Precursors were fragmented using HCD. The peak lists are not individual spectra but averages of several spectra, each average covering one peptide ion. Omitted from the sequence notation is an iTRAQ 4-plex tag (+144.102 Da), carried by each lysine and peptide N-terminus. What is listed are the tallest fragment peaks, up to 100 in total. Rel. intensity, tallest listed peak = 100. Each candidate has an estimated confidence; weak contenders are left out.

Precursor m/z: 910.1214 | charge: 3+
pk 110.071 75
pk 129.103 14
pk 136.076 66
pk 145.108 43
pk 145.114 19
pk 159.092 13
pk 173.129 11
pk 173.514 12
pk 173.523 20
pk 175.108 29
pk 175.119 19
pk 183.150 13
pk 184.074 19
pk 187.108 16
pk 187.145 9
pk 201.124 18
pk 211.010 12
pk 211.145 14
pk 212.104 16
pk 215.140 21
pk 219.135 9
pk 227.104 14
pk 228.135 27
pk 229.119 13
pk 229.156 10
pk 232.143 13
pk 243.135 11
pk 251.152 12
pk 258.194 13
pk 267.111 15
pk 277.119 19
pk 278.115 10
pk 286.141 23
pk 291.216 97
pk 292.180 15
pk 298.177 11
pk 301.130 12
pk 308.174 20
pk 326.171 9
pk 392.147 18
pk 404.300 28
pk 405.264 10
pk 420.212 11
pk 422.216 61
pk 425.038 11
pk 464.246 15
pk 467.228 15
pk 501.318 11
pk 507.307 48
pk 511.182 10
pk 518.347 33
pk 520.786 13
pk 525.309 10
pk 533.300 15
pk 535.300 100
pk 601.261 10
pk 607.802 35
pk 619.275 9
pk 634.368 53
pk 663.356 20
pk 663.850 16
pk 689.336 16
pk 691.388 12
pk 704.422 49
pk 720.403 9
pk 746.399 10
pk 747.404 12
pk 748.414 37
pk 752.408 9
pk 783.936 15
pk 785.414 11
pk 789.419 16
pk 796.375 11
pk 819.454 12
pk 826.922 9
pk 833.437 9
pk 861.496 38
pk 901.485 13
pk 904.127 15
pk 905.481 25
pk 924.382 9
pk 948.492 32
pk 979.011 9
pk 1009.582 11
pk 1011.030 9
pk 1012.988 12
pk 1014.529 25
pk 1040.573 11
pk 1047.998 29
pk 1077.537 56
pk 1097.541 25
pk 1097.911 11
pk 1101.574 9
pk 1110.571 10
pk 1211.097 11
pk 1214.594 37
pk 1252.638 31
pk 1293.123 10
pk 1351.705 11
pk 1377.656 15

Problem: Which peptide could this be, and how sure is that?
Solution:
1. YNIVGGLFEDVYHEEDWNIK - confident

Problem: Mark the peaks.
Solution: y1 = 291.216, y2 = 404.300, y3 = 518.347, y4 = 704.422, y5 = 819.454, y6 = 948.492, y7 = 1077.537, y8 = 1214.594, y8++ = 607.802, y9 = 1377.656, y9++ = 689.336, y11++ = 796.375, y16++ = 1047.998, y17++ = 1097.541, y19++ = 1211.097, b1 = 308.174, b2 = 422.216, b3 = 535.300, b4 = 634.368, b5 = 691.388, b6 = 748.414, b7 = 861.496, b10 = 1252.638, b11 = 1351.705, y3-NH3 = 501.318, a3 = 507.307, p-H2O+++ = 904.127, internal-NI = 228.135, internal-HE = 267.111, internal-FE = 277.119, internal-YH = 301.130, internal-FED = 392.147, internal-HEED = 511.182, H immonium = 110.071, Y immonium = 136.076, W immonium = 159.092, cleaved tag = 145.108

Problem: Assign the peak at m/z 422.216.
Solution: That peak, m/z 422.216, is b2: the first 2 residues (YN), charge 1+.